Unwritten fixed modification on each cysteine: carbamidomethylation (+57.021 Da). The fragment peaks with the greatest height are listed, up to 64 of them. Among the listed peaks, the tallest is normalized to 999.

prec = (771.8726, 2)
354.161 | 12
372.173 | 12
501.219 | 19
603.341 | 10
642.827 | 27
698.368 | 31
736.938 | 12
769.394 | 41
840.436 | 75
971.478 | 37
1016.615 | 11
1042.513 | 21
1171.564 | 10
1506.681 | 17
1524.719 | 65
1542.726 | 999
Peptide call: EEIEAMAANHSNVK
Chance of being right: 99%
Formula: C63H103N19O24S; Explained intensity: 92%; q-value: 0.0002; Observed mass: 1541.731 Da
Marked peaks:
precursor	1542.726
y8	840.436
y7	769.394
y9	971.478
y6	698.368
y12(2+)	642.827
y10	1042.513
b4	501.219
b3-18	354.161
b3	372.173
y11	1171.564

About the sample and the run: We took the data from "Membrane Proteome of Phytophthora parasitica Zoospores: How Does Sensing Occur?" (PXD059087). The material is from Phytophthora nicotianae. The sample: material: zoospore flagella membrane fraction; time: zoospore stage; medium: V8 liquid medium, then 2% water agar for 7 days, zoospores released in water; extract: membrane-enriched (Mem-PER), SDS-PAGE gel band in-gel tryptic digest. Enzyme: trypsin. The peptides were measured on timsTOF Pro.